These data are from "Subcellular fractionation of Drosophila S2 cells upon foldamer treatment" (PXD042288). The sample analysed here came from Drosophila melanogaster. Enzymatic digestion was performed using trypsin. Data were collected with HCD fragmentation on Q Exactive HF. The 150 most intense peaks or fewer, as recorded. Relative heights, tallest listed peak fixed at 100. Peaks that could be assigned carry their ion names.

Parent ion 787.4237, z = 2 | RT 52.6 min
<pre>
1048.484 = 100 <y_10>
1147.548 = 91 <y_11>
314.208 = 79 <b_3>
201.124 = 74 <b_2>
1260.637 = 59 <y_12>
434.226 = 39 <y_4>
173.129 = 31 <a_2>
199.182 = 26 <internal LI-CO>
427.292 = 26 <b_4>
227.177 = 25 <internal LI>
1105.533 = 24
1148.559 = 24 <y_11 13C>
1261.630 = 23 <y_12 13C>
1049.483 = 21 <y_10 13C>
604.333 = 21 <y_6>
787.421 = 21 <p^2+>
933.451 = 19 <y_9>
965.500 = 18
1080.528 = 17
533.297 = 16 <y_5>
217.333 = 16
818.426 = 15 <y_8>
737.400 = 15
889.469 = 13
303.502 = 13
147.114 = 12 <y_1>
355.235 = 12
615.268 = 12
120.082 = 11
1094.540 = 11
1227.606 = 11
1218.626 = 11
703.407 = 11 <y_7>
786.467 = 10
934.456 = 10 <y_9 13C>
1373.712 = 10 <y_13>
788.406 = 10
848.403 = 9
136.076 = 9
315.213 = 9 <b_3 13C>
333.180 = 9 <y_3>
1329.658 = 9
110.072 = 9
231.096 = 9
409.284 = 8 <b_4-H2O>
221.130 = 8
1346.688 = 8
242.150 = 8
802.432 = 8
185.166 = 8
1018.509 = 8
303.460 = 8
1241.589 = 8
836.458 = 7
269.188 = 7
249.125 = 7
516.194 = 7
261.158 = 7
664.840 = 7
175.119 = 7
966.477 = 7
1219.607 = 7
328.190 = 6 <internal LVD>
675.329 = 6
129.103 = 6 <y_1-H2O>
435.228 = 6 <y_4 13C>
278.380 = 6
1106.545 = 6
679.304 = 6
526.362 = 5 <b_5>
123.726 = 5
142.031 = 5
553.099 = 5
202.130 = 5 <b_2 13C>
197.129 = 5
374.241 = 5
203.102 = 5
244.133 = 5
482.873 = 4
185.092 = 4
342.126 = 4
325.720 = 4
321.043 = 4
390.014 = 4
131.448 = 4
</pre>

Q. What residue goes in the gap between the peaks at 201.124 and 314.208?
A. The spacing of 113.084 matches leucine or isoleucine (L/I), whose residue mass is 113.084.

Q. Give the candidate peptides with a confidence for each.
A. {"SLILVDDDVAVTGEK": "99%"}

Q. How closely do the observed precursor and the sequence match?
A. Against the calculated m/z of 787.4196, the error is +5.2 ppm.

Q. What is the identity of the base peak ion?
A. It is y_10 at m/z 1048.484: the last 10 residues (DDDVAVTGEK), charge 1+.

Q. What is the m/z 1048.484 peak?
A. That peak, m/z 1048.484, is y_10: the last 10 residues (DDDVAVTGEK), charge 1+.